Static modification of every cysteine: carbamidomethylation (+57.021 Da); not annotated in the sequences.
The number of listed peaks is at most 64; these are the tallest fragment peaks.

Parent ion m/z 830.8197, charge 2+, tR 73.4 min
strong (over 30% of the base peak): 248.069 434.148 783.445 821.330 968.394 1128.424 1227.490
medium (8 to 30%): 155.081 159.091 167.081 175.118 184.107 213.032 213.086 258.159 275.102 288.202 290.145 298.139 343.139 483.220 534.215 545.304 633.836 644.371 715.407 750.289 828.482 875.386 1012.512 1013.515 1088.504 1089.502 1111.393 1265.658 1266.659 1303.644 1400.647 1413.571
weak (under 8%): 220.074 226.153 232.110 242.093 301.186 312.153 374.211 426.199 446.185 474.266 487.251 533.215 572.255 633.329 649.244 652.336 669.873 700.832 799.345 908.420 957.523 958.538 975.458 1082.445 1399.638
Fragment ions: 175.118 (y1), 290.145 (y2), 534.215 (y4), 649.244 (y5), 750.289 (y6), 821.330 (y7), 968.394 (y8), 1128.424 (y9), 1227.490 (y10), 1413.571 (y11), 248.069 (b2), 434.148 (b3), 533.215 (b4), 1111.393 (y9-NH3), 220.074 (a2), 446.185 (internal CWV), 159.091 (immonium W)
Proposed sequence: SCWVCFATDEDDR 0.99
Chemical formula: C68H97N19O26S2
Calculated mass: 1659.6294 Da
Precursor mass error: -2.7 ppm
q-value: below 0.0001
Species: Homo sapiens
Order taken from the database: S1-C2, E10-D11

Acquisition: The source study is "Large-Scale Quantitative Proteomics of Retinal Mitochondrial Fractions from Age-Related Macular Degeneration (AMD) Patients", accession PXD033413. Species sampled: Homo sapiens. Recorded for this sample: material: retinal pigment epithelium, organelle-enriched fraction; clinical group: early AMD (Minnesota Grading System stage 2). Protein cleavage by trypsin. The mass spectrometer used for acquisition was Orbitrap Fusion Lumos.